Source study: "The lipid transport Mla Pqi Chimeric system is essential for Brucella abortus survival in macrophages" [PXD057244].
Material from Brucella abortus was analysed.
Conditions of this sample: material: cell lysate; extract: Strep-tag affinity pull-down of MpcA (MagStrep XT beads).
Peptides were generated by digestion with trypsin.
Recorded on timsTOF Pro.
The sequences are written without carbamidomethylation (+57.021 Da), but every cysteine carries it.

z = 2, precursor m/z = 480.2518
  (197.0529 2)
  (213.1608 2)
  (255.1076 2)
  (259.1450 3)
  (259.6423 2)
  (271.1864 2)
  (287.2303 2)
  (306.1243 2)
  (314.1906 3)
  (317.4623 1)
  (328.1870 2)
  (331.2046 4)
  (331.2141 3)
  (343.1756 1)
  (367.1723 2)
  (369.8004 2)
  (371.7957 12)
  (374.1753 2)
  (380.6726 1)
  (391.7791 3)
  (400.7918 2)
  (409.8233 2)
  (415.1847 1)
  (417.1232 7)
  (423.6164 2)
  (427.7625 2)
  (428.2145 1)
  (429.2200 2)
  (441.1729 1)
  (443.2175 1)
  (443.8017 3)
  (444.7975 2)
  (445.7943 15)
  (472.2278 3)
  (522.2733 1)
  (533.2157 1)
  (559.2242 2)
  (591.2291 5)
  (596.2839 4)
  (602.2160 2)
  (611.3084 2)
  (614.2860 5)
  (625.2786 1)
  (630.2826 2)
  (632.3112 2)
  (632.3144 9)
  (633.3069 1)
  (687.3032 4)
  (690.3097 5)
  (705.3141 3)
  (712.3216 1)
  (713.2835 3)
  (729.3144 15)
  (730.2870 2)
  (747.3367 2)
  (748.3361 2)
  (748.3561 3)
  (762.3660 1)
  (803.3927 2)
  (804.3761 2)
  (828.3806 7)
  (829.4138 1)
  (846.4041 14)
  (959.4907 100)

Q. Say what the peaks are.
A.
213.1608	b2+
259.1450	y4++
314.1906	y2-NH3+
328.1870	b3+
331.2141	y2+
374.1753	y6++
429.2200	y3-NH3+
443.2175	b4+
632.3112	y5+
729.3144	y6-H2O+
747.3367	y6+
828.3806	y7-H2O+
846.4041	y7+
959.4907	p+

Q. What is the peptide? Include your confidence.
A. IVDDADRR [99%]

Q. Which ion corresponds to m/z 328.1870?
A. Peak m/z 328.1870 -> b3+: the first 3 residues (IVD), charge 1+.

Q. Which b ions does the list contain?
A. b2, b3 and b4.

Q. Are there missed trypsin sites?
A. 1, located after R7.

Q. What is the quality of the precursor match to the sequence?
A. Theory gives m/z 480.2489; the error is then +6.1 ppm.